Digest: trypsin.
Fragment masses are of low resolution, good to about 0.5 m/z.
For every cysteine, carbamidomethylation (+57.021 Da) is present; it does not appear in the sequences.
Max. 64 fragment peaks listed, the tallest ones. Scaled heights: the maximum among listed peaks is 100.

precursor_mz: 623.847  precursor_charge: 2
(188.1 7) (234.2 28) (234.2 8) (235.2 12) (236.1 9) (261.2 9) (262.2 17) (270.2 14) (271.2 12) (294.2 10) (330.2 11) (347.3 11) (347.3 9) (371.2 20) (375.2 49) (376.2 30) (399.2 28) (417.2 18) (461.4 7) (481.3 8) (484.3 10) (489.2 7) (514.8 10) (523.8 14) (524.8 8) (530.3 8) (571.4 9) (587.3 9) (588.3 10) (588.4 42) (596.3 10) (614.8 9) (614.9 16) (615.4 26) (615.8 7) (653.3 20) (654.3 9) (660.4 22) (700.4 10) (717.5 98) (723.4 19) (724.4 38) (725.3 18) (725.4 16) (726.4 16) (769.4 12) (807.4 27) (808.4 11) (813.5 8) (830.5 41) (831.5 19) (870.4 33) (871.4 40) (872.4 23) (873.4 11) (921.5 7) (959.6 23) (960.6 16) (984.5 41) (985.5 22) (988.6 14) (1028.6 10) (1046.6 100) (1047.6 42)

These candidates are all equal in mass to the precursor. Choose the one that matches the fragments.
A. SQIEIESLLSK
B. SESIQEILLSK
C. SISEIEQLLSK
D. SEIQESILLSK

Option: C; peptide: SISEIEQLLSK. b and y ions matched to peaks: 4 for A, 4 for B, 10 for C and 5 for D.

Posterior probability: 99%
Peak labels:
- y2, 234.2
- y3, 347.3
- y5, 588.4
- y6, 717.5
- y7, 830.5
- y8, 959.6
- y9, 1046.6
- y9^2, 523.8
- b4, 417.2
- b5, 530.3
- y3-NH3, 330.2
- y6-NH3, 700.4
- y7-NH3, 813.5
- y9-H2O, 1028.6
- b3-H2O, 270.2
- b4-H2O, 399.2
- b7-H2O, 769.4
- y5-NH3 or y10-H2O^2, 571.4
- precursor-H2O^2, 614.9
- y7 iso1, 831.5
- y8 iso1, 960.6
- y9 iso1, 1047.6